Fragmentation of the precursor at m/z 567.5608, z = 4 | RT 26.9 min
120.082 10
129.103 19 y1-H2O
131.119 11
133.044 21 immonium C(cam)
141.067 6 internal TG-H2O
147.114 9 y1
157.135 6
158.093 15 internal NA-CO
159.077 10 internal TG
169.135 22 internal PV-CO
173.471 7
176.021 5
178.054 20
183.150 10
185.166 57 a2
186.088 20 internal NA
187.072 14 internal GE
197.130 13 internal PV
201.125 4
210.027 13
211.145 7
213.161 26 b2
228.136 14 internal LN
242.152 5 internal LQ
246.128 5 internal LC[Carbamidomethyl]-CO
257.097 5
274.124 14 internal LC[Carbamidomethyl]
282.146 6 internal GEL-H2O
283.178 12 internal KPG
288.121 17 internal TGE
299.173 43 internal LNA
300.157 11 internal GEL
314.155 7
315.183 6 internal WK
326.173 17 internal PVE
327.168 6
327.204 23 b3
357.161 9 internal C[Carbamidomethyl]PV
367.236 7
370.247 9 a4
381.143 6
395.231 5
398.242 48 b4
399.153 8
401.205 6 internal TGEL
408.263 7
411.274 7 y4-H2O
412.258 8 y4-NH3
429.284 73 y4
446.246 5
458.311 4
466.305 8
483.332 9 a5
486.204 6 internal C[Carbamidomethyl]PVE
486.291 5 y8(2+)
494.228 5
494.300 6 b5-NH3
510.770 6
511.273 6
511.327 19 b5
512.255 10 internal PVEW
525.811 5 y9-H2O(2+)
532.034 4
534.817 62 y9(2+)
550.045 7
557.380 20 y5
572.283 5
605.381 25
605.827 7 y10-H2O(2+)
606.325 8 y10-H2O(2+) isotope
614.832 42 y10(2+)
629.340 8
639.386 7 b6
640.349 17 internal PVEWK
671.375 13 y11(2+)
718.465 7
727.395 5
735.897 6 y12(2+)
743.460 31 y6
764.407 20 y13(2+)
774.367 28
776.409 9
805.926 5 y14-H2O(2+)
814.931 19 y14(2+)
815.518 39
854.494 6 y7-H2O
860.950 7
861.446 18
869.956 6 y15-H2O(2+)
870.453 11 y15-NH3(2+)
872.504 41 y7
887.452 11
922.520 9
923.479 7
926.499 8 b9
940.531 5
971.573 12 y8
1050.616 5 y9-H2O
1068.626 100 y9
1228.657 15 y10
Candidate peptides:
1) VLNALQTGELC[Carbamidomethyl]PVEWKPGKK (99%)
Modified residues: carbamidomethylation on C11 | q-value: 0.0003

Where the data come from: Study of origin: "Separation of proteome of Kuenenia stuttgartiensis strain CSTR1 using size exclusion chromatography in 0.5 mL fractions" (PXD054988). Source species: Candidatus Kuenenia stuttgartensis. The sample: run type: fraction series; strain: CSTR1; material: cell extract; extract: size exclusion fraction F3 (0.5 mL); fraction: F3. Proteins were cut into peptides with trypsin. Which instrument and fragmentation? Orbitrap Fusion and HCD.